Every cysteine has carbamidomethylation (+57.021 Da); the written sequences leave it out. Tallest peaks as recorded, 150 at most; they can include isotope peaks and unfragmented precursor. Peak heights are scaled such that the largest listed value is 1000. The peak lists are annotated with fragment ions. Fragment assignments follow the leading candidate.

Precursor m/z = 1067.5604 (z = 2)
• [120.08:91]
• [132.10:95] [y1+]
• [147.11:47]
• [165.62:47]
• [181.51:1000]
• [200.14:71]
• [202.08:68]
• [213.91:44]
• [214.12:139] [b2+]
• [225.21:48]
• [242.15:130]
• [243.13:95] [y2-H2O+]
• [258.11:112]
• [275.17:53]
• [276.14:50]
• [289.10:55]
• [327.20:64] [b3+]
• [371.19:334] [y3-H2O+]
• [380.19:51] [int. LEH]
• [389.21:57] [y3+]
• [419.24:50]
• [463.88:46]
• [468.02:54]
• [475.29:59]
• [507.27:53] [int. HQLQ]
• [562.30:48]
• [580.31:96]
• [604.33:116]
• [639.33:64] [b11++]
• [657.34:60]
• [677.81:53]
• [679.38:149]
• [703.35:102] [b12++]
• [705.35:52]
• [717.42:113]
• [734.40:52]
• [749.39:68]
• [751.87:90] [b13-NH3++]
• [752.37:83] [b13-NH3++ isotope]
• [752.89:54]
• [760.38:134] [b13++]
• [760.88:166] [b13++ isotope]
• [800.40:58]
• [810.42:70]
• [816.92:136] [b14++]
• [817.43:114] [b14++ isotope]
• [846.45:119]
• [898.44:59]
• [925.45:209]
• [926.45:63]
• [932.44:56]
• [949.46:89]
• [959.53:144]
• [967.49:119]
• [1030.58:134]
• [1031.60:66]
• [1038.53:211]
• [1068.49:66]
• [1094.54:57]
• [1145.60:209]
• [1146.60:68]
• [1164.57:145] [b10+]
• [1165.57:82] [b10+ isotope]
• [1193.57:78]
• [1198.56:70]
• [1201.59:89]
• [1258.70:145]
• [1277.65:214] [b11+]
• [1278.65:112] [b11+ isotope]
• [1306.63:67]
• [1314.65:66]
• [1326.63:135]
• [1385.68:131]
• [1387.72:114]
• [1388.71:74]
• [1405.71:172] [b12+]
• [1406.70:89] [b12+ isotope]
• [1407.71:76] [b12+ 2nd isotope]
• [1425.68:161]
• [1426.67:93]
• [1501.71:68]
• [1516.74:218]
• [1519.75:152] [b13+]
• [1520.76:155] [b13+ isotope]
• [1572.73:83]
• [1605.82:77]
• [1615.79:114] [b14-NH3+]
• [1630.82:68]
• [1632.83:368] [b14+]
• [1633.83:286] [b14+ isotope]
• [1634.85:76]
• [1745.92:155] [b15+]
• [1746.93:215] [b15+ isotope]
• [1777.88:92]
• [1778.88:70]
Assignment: VNLSQDLEHQLQNIIQEL [0.99]
Theoretical neutral mass: 2133.1066 Da
Precursor error: -0.2 ppm
Intensity explained: 38%
Bond coverage: 9 of 17
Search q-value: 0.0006
Source protein: ATP-dependent RNA helicase A (DHX9, Q08211)
Organism: Homo sapiens
Measured neutral mass: 2133.106 Da
Stretches of unproven order: V1-N2, S4-Q10, Q16-E17

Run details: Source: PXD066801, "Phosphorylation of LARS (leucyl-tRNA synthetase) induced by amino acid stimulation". Sampled organism(s): Homo sapiens. Sample details: strain: HEK293T; material: cells; genotype: overexpression of FLAG-tagged LARS; extract: anti-FLAG affinity purification, in-gel digest of LARS band. Proteins were cut into peptides with trypsin. Instrument: Orbitrap Eclipse.